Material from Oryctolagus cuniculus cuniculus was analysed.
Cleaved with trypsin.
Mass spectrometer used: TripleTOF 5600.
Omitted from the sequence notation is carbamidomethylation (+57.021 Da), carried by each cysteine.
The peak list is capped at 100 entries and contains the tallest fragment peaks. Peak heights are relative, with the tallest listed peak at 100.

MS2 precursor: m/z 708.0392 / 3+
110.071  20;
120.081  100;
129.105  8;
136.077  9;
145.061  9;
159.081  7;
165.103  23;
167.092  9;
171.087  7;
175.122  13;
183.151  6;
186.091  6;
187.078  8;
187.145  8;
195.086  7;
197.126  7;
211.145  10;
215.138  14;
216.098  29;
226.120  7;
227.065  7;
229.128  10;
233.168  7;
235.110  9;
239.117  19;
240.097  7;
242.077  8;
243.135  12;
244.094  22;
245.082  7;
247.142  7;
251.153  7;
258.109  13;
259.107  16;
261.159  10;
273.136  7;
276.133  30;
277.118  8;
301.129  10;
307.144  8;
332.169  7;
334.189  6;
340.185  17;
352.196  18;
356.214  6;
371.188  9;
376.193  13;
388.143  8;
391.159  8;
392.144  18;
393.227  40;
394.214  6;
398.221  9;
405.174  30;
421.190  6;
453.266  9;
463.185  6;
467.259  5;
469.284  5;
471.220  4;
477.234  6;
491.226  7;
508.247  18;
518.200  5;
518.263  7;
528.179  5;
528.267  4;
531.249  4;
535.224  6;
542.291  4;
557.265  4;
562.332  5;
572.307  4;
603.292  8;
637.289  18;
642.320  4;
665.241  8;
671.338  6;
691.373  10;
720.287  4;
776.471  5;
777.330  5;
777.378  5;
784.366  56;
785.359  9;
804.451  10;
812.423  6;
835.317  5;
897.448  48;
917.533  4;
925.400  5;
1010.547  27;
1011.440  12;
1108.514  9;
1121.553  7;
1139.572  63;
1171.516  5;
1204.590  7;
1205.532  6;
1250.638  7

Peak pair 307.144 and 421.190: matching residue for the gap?
That is a gap of 114.046, so it matches asparagine (N) (residue mass 114.043).

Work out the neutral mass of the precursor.
The m/z less the proton mass (1.00728), all multiplied by 3, is 2121.096 Da.

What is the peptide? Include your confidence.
{"THLPIELLPPSFLENNCK": "99%"}

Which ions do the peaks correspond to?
{"imm(H)": 110.071, "imm(F)": 120.081, "b2": 239.117, "y2": 307.144, "b3-H2O": 334.189, "int(PIE)": 340.185, "b3": 352.196, "int(IEL)": 356.214, "y3": 421.190, "int(LPIE)": 453.266, "int(LENN)": 471.220, "int(SFLE)": 477.234, "y4-NH3": 518.200, "y4": 535.224, "int(PPSFL)": 542.291, "b5": 562.332, "y10++": 603.292, "int(PPSFLE)": 671.338, "b6": 691.373, "b7": 804.451, "b8": 917.533, "y8": 1011.440, "y9": 1108.514}

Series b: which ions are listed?
b2, b3, b5, b6, b7 and b8.